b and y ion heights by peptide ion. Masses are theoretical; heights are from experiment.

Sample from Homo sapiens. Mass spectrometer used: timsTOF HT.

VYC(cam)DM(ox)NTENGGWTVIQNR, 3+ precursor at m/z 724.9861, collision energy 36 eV
289.162 -> I=48 (y2)
365.714 -> I=27 (y6^2)
417.220 -> I=340 (y3)
423.170 -> I=75 (b3)
458.754 -> I=61 (y7^2)
530.305 -> I=999 (y4)
538.197 -> I=62 (b4)
629.373 -> I=579 (y5)
685.232 -> I=93 (b5)
730.421 -> I=778 (y6)
744.863 -> I=56 (y13^2)
799.275 -> I=99 (b6)
900.323 -> I=89 (b7)
916.500 -> I=144 (y7)
955.910 -> I=33 (y16^2)
973.521 -> I=64 (y8)
1029.365 -> I=106 (b8)
1030.543 -> I=90 (y9)
1143.408 -> I=43 (b9)
1144.586 -> I=69 (y10)
1200.430 -> I=49 (b10)
1257.451 -> I=73 (b11)
1273.628 -> I=64 (y11)

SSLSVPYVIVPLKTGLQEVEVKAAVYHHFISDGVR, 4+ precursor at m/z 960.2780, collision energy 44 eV
288.155 -> I=191 (b3)
331.209 -> I=539 (y3)
375.187 -> I=999 (b4)
446.236 -> I=196 (y4)
465.743 -> I=410 (y8^2)
474.256 -> I=550 (b5)
534.273 -> I=337 (y9^2)
571.309 -> I=533 (b6)
615.804 -> I=275 (y10^2)
646.352 -> I=230 (y6)
736.376 -> I=539 (y13^2)
793.420 -> I=208 (y7)
800.423 -> I=466 (y14^2)
849.957 -> I=247 (y15^2)
930.479 -> I=270 (y8)
964.013 -> I=163 (y17^2)
1006.077 -> I=348 (b19^2)
1045.593 -> I=202 (b10)
1067.538 -> I=253 (y9)
1092.563 -> I=326 (y19^2)
1177.616 -> I=292 (y21^2)
1228.140 -> I=410 (y22^2)
1230.601 -> I=399 (y10)
1292.188 -> I=236 (y23^2)
1397.256 -> I=326 (y25^2)
1400.707 -> I=157 (y12)
1446.790 -> I=196 (y26^2)

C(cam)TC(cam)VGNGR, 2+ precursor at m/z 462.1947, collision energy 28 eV
262.086 -> I=652 (b2)
346.183 -> I=625 (y3)
403.205 -> I=860 (y4)
422.116 -> I=469 (b3)
502.273 -> I=374 (y5)
521.185 -> I=747 (b4)
662.304 -> I=999 (y6)
763.352 -> I=417 (y7)